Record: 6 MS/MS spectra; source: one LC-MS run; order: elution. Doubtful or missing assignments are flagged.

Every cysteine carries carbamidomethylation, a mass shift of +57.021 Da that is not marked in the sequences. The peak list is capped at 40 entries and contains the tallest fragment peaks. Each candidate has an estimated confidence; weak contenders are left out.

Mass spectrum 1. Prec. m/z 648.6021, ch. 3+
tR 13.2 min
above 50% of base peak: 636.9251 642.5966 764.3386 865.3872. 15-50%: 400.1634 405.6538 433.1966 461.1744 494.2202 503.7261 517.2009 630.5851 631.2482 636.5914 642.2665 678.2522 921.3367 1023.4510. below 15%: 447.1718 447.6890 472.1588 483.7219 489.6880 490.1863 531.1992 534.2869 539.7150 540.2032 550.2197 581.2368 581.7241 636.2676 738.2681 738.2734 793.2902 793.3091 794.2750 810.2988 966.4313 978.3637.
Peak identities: 865.3872 y8, 642.5966 parent-H2O 3+, 764.3386 y7, 678.2522 b5, 461.1744 b7 2+, 921.3367 b7, 1023.4510 y10, 433.1966 y8 2+, 400.1634 b3, 503.7261 y10-NH3 2+, 534.2869 y5, 531.1992 b9-H2O 2+, 483.7219 y9 2+, 540.2032 b9 2+, 978.3637 b8, 793.2902 b6, 966.4313 y9, 581.7241 b10-H2O 2+, 490.1863 b8 2+ M+1, 489.6880 b8 2+
Assignment: FDHYDN[Deamidated]QGTTDDTTGQK (0.85); alternatively FDHYDNQ[Deamidated]GTTDDTTGQK (0.10)

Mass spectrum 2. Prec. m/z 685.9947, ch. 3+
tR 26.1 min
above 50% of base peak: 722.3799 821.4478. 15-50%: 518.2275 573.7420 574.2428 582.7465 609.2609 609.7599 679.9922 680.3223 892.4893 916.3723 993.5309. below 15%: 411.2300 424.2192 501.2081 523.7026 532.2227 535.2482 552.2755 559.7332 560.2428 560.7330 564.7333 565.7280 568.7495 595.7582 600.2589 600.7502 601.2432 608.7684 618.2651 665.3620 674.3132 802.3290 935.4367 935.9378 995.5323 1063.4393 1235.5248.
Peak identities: 722.3799 y6, 821.4478 y7, 892.4893 y8, 680.3223 parent-NH3 3+, 916.3723 b8, 582.7465 b10 2+, 679.9922 parent-H2O 3+, 993.5309 y9, 609.7599 b11-H2O 2+ M+1, 574.2428 b10-H2O 2+ M+1, 609.2609 b11-H2O 2+, 573.7420 b10-H2O 2+, 532.2227 b9 2+, 665.3620 y5, 618.2651 b11 2+, 552.2755 y4, 802.3290 b7, 935.9378 y16 2+ M+1, 1063.4393 b9, 424.2192 y3, 1235.5248 b11, 535.2482 y4-NH3, 935.4367 y16 2+, 411.2300 y7 2+
Assignment: SVDRN[Deamidated]NDNFTAVGIQYNK (0.50); alternatively SVDRNN[Deamidated]DNFTAVGIQYNK (0.45)

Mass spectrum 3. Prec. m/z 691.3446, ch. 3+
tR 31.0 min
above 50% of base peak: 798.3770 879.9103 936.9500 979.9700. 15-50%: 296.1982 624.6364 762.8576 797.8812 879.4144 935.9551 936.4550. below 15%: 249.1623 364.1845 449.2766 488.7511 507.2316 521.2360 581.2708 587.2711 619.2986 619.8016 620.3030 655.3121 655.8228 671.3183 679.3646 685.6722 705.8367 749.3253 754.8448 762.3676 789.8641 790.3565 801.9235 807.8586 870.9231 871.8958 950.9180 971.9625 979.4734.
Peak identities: 879.9103 y15 2+, 798.3770 y14 2+, 936.9500 y16 2+ M+1, 979.9700 y17 2+, 936.4550 y16 2+, 762.8576 y13 2+, 624.6364 y16 3+, 296.1982 b3-H2O, 685.6722 parent-NH3 3+, 705.8367 y12 2+, 620.3030 y10 2+ M+1, 749.3253 y6, 488.7511 y8 2+, 655.3121 y11 2+, 619.8016 y10 2+, 507.2316 y4, 789.8641 y14-NH3 2+, 364.1845 internal SIY
Assignment: LSIYANTAFDKVNQNMN[Deamidated]K (0.45); alternatively LSIYANTAFDKVNQN[Deamidated]MNK (0.40); alternatively LSIYANTAFDKVN[Deamidated]QNMNK (0.05)

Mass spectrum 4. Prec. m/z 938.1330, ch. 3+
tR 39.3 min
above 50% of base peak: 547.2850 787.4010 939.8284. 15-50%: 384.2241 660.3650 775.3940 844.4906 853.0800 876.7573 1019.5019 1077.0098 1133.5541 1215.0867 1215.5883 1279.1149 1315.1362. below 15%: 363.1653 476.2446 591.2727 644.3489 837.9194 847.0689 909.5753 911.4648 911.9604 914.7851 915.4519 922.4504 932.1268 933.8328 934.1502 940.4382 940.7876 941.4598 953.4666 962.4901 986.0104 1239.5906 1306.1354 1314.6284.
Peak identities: 787.4010 y14 2+, 547.2850 b5, 1133.5541 y20 2+, 1077.0098 y19 2+, 1215.5883 y21 2+ M+1, 660.3650 b6, 1019.5019 y18 2+, 876.7573 y23 3+, 853.0800 y22 3+, 384.2241 b4, 775.3940 b7, 1315.1362 y23 2+ M+1, 1215.0867 y21 2+, 1279.1149 y22 2+, 911.9604 y16 2+ M+1, 932.1268 parent-H2O 3+, 837.9194 y15 2+, 1239.5906 b11, 953.4666 y17-NH3 2+, 911.4648 y16 2+, 1314.6284 y23 2+, 363.1653 internal AQY, 1306.1354 y23-NH3 2+
Assignment: ALAQYLDN[Deamidated]TFTPPAKPAEWYNATTK (0.80); alternatively something unlisted (0.20)

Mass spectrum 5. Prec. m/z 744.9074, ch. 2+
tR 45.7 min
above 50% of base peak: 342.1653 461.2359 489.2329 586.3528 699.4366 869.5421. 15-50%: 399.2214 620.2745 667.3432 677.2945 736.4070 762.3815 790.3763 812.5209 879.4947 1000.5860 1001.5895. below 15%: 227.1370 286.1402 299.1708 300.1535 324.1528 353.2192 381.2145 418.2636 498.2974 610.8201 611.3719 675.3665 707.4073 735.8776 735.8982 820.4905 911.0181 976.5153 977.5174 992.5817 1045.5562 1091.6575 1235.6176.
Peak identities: 586.3528 y6, 869.5421 y9, 699.4366 y7, 489.2329 b4, 342.1653 b3, 461.2359 a4, 677.2945 b6, 620.2745 b5, 762.3815 a7, 812.5209 y8, 790.3763 b7, 1001.5895 y10 M+1, 1000.5860 y10, 418.2636 y4, 324.1528 b3-H2O, 227.1370 b2, 735.8982 parent-H2O 2+
Assignment: [Delta:H(2)C(2)]-LSDFMGIIPAITGK (0.90)

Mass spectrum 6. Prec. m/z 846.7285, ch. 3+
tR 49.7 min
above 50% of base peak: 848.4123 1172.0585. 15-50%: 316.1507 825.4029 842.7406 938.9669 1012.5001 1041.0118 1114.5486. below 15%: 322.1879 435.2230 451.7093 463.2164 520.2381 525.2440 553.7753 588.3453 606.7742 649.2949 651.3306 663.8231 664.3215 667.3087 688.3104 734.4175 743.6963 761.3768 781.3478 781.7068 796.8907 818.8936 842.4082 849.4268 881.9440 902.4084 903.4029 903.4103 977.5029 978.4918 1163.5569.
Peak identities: 606.7742 b10 2+, 1163.5569 y10, 664.3215 y11 2+ M+1, 525.2440 b9 2+, 688.3104 b11 2+, 734.4175 y6, 553.7753 y9 2+, 451.7093 b8 2+, 818.8936 y13 2+, 663.8231 y11 2+, 978.4918 y8, 322.1879 y2, 902.4084 b8
Assignment: GHLGDFQFFYYGQEN[Deamidated]GEIIFR (0.60); alternatively GHLGDFQFFYYGQ[Deamidated]ENGEIIFR (0.15); alternatively something unlisted (0.25)

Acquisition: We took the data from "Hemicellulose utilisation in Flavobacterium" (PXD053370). The sample was sourced from Flavobacterium sp. F52. Whole-cell proteomics of Flavobacterium strains grown on xyloglucan versus glucose as sole carbon source to identify the machinery for xyloglucan utilisation. Triplicate cultures were compared by label-free quantification, revealing an induced polysaccharide utilisation locus (XyGUL). The sample: strain: DSM2064 (UW101); material: whole cells; medium: minimal A medium with xyloglucan. Proteins were subjected to digestion with trypsin. The peptides were measured on Orbitrap Fusion.